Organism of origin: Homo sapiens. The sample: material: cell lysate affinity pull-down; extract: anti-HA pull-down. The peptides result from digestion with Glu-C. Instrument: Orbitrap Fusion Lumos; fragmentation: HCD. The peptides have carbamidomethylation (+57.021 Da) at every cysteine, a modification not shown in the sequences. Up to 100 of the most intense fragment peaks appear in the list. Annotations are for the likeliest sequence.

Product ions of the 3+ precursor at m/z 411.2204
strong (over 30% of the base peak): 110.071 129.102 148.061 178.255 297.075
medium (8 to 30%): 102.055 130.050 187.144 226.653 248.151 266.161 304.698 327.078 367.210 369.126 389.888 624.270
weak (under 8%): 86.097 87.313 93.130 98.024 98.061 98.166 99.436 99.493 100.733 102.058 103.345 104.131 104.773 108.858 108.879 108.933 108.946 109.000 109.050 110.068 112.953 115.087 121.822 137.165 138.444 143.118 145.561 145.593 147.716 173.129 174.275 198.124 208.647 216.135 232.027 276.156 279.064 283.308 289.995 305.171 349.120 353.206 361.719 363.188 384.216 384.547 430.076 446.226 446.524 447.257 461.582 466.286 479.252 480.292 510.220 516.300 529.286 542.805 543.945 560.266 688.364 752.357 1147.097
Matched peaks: 148.061 y1 +E, 276.156 y2 +K, 363.188 y3 +S, 510.220 y4 +M(ox), 624.270 y5 +N, 752.357 y6 +K, 266.161 b2 +HK, 367.210 b3 +T, 480.292 b4 +I, 304.698 b5^2+ +K, 361.719 b6^2+ +N, 542.805 b9^2+ +M(ox)SK, 130.050 y1-H2O, 446.226 y4-CH4SO, 560.266 y5-CH4SO, 688.364 y6-CH4SO, 248.151 b2-H2O, 353.206 b6-NH3^2+, 389.888 parent-CH4SO^3+, 349.120 internal NM(ox)S, 86.097 imm. L/I, 102.055 imm. E, 110.071 imm. H
Proposed sequence: HKTIKNM(ox)SKE
Assignment confidence: very high, 98%
PTMs: oxidation on M7
Elemental formula: C51H90N16O17S
Matched intensity: 39%
Bond coverage: 8 of 9
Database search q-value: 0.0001
From protein: Centromere protein V (CENPV, Q7Z7K6)
Species: Homo sapiens
Order taken from the database: H1-K2